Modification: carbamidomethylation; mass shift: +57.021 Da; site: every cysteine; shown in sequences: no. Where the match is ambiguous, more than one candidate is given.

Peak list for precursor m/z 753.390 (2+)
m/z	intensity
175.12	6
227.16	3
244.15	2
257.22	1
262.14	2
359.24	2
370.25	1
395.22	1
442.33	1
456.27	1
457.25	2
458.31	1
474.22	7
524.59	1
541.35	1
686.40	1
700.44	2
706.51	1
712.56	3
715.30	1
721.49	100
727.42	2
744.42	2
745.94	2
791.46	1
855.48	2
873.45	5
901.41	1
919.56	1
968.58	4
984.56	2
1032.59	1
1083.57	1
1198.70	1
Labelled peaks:
175.12	y1
359.24	b3
474.22	b4
715.30	b6
227.16	b2-NH3
873.45	a8
744.42	precursor-H2O^2
Candidate: SRDDLQSVM(ox)ALVR
Chance of being right: 99%
PTMs: oxidation on M9
Molecular formula: C61H108N20O22S
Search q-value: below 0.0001
Measured neutral mass: 1504.765 Da
Order not shown by the fragments: S1-D3, L5-Q6, S7-V12

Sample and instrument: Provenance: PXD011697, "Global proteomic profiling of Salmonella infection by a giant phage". Sample details: organism: Salmonella enterica serovar Typhimurium; material: cells; medium: M9CA medium with glucose. Proteolytic enzyme: trypsin. Instrument for these spectra: Orbitrap Fusion Lumos. Fragment tolerance: 0.5 m/z.